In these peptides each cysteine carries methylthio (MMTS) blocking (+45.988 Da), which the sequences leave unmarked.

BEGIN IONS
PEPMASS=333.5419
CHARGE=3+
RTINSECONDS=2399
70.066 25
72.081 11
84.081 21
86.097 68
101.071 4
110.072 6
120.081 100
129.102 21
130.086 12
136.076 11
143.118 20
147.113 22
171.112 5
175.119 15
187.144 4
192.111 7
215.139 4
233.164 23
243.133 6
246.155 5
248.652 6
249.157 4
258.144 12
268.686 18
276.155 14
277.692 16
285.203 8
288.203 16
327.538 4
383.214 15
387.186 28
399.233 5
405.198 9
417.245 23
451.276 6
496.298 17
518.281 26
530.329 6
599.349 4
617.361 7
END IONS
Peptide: RKPSIELR, probability 99%
Modified residues: none
Chemical formula: C43H79N15O12
Error: +0.6 ppm
Explained intensity: 33%
Bonds covered: 6 of 7
Protein match: V-type proton ATPase subunit f (YPR170W-B, P0C5R9)
Position in protein: 78-85
Fragment assignments: 86.097 L/I immonium, 70.066 P immonium, 417.245 y3, 84.081 K-NH3 immonium, 288.203 y2, 175.119 y1, 285.203 b2, 617.361 y5, 530.329 y4, 451.276 b4-H2O, 399.233 y3-H2O, 599.349 y5-H2O, 327.538 p-H2O+++

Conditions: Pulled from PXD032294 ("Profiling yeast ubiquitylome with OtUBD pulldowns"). The sample under study is from Saccharomyces cerevisiae. Sample details: material: whole cell lysate, affinity pulldown eluate; medium: YPD; time: mid-exponential phase. The proteins were cleaved with trypsin. Run on Q Exactive.